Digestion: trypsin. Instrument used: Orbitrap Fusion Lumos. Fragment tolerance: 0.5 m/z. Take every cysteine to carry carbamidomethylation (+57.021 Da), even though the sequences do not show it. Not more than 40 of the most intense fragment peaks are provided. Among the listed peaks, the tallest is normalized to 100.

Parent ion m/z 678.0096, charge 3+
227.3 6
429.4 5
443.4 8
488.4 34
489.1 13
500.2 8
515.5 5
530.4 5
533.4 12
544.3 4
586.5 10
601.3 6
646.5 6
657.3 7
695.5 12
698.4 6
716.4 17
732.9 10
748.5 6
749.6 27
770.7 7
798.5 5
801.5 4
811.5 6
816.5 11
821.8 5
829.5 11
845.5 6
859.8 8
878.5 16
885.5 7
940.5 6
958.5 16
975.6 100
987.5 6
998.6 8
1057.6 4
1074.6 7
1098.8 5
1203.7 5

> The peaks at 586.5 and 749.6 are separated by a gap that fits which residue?
The observed gap, 163.1, agrees with the residue mass of tyrosine (Y), 163.1.

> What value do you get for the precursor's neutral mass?
It comes to 2031.007 Da, via (m/z − 1.00728) × 3.

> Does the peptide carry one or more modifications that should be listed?
No, none to report.

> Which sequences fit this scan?
* TAEDLADIEVPEYAQVIR - almost certain, 99%

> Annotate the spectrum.
488.4 [y8^2+], 515.5 [y4], 530.4 [b5], 586.5 [y5], 601.3 [b6], 698.4 [b7-18], 716.4 [b7 or y12^2+], 749.6 [y6], 801.5 [a8], 811.5 [b8-18], 829.5 [b8], 878.5 [y7], 940.5 [b9-18], 958.5 [b9], 975.6 [y8], 1057.6 [b10], 1074.6 [y9], 1203.7 [y10]

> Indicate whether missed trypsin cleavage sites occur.
No.

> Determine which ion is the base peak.
m/z 975.6 represents y8, namely the last 8 residues (PEYAQVIR), charge 1+.

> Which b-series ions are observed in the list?
b5, b6, b8, b9 and b10.

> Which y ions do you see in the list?
y4, y5, y6, y7, y8, y9 and y10.